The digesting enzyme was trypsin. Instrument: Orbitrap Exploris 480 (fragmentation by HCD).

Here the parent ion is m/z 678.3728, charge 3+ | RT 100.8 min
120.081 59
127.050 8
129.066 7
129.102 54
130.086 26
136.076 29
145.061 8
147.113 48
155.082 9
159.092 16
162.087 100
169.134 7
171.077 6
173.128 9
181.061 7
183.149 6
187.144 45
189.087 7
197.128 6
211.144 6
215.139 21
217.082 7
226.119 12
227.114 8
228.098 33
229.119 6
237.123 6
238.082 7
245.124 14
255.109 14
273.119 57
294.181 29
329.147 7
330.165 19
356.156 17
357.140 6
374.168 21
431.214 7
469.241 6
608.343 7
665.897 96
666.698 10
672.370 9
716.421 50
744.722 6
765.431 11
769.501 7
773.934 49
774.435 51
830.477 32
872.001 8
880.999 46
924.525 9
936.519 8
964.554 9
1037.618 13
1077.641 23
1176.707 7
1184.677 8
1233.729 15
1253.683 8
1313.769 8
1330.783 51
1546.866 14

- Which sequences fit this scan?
  - [Carbamidomethyl]-SQTIDTPGVITRVSNLFK [85%]

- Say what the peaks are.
  147.113 (y1), 294.181 (y2), 608.343 (y5), 964.554 (y8), 1077.641 (y9), 1176.707 (y10), 1233.729 (y11), 1330.783 (y12), 665.897 (y12^2), 716.421 (y13^2), 1546.866 (y14), 773.934 (y14^2), 830.477 (y15^2), 880.999 (y16^2), 145.061 (b1), 273.119 (b2), 374.168 (b3), 129.102 (y1-H2O), 130.086 (y1-NH3), 1313.769 (y12-NH3), 872.001 (y16-H2O^2), 936.519 (y17-NH3^2), 255.109 (b2-H2O), 356.156 (b3-H2O), 357.140 (b3-NH3), 469.241 (b4-H2O), 245.124 (a2), 672.370 (parent-H2O^3), 155.082 (internal PG), 187.144 (internal TI-CO), 189.087 (internal DT-CO), 197.128 (internal TI-H2O), 215.139 (internal TI), 217.082 (internal DT), 229.119 (internal ID), 330.165 (internal TID), 431.214 (internal TIDT), 120.081 (immonium F), 774.435 (y14^2 iso1)

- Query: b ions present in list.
  b1, b2 and b3.

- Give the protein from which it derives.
  Paired amphipathic helix protein Sin3b (LOC113504319, A0A7E5WQC9), residues 175 to 192.

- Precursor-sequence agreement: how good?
  Error +0.6 ppm vs. calculated m/z 678.3724.

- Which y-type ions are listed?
  y1, y2, y5, y8, y9, y10, y11, y12, y13, y14, y15 and y16.